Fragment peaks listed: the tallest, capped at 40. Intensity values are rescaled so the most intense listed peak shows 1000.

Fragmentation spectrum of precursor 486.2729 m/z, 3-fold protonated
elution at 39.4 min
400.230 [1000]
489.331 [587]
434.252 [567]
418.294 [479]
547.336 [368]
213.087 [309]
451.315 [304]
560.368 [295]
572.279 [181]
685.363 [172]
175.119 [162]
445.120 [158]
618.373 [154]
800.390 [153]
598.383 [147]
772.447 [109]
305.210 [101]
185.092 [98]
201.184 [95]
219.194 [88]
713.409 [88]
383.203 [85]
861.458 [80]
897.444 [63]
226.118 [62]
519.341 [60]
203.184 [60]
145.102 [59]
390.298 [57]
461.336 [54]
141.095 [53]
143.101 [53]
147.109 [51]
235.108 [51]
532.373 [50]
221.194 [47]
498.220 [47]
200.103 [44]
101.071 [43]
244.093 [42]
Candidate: [+304.2054]-LAAPDLGDPQR (confidence 0.99)
Calculated mass: 1455.7988 Da | Precursor mass error: -1.4 ppm | Cleavages seen: 8 of 10 | From protein: PRA1 family protein (Praf2, A0A0G2JTX2) | Order not fixed by the main ion series: G7-D8, P9-Q10
Fragment ions:
  101.07 Q immonium
  175.12 y1
  185.09 internal PD-CO
  213.09 internal PD
  226.12 internal PQ
  305.21 cleaved tag
  383.20 y3-NH3
  390.30 a1
  400.23 y3
  418.29 b1
  461.34 a2
  489.33 b2
  498.22 internal PDLGD
  532.37 a3
  560.37 b3
  572.28 y5
  685.36 y6
  772.45 b5
  800.39 y7
  897.44 y8

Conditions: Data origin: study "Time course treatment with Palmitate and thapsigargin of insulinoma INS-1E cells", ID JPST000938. The sample comes from Rattus rattus. Experimental condition: material: INS-1E insulinoma cells; strain: INS-1E. The proteins had been digested by trypsin. The spectra come from LTQ Orbitrap Velos, and fragmentation was by HCD.